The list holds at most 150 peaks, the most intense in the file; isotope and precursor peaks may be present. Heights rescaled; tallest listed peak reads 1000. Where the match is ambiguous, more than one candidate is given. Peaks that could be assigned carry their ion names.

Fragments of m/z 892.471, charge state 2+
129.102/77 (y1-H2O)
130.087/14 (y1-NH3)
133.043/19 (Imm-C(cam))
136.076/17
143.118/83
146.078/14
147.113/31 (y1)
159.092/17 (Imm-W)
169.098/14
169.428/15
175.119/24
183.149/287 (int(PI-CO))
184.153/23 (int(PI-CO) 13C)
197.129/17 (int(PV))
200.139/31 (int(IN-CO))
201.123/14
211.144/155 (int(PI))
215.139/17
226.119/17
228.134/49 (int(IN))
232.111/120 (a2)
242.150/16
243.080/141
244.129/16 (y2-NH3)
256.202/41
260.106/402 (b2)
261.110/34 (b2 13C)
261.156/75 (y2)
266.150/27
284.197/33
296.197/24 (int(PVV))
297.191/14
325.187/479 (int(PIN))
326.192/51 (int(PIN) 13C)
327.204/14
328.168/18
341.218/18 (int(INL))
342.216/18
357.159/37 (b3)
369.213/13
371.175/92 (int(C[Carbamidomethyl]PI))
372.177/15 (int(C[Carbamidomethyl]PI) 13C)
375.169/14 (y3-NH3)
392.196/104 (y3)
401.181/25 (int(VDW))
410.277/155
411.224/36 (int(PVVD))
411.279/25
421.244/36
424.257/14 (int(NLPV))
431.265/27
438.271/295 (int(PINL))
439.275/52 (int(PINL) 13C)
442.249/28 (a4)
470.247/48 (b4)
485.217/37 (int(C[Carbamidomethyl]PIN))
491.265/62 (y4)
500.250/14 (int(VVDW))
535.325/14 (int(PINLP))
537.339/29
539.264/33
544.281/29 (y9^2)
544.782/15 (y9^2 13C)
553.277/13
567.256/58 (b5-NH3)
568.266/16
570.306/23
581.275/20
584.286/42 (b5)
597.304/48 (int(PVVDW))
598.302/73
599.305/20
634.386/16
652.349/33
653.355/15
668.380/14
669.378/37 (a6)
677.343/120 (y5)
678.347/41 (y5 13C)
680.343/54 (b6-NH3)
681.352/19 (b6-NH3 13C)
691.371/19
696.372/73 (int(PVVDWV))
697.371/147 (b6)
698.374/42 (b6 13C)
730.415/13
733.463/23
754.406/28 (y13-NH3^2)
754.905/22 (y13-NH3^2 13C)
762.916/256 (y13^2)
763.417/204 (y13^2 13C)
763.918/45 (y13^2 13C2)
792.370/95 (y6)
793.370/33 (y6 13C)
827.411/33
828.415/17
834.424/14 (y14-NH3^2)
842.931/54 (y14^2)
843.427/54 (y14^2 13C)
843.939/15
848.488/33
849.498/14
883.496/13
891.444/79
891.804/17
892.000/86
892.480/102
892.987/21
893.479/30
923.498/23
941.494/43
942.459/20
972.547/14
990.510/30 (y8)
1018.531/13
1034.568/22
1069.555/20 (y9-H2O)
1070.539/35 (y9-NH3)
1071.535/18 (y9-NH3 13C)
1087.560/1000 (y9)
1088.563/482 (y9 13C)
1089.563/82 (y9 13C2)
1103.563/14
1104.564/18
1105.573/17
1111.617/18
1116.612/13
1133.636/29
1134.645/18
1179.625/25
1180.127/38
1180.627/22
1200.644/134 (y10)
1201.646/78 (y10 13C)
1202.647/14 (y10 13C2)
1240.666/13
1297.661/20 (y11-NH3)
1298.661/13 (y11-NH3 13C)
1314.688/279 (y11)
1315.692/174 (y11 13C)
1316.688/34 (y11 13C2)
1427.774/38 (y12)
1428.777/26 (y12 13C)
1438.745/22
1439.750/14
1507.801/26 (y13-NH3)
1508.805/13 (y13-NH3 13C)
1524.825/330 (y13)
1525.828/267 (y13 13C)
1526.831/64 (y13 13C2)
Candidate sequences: {"VC[Carbamidomethyl]PINLPVVDWVMNK": "90%"}
Mods: carbamidomethylation on C2
Theoretical neutral mass: 1782.9161 Da
Bond coverage: 13 of 14
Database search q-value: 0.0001
Measured neutral mass: 1782.927 Da

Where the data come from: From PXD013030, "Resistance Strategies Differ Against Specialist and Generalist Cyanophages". Conditions of this sample: organism: Synechococcus; treatment: cyanophage infection. The peptides result from digestion with trypsin. Precursors were fragmented using HCD; instrument: Q Exactive.